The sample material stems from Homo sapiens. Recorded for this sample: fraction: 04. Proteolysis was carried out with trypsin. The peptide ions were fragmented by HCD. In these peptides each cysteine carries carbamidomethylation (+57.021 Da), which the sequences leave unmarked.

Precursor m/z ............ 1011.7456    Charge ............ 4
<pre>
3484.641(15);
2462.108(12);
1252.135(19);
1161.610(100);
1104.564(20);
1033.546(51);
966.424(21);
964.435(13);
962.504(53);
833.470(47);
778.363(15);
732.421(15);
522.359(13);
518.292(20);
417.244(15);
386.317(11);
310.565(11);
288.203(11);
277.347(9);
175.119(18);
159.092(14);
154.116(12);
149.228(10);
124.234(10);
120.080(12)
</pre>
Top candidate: EELDKYWSQQIEESTTVVTTQSAEVGAAETTLTELR with an M+1 precursor
Probability correct: 0.85
Formula: C173H276N44O67; Calculated monoisotopic mass: 4041.9542 Da; Source protein: Keratin, type I cytoskeletal 18 (KRT18, P05783); Taxon: Homo sapiens
Explained peaks: 175.119 y1; 288.203 y2; 417.244 y3; 518.292 y4; 732.421 y6; 833.470 y7; 962.504 y8; 1033.546 y9; 1161.610 y11; 778.363 b6; 964.435 b7; 159.092 imm W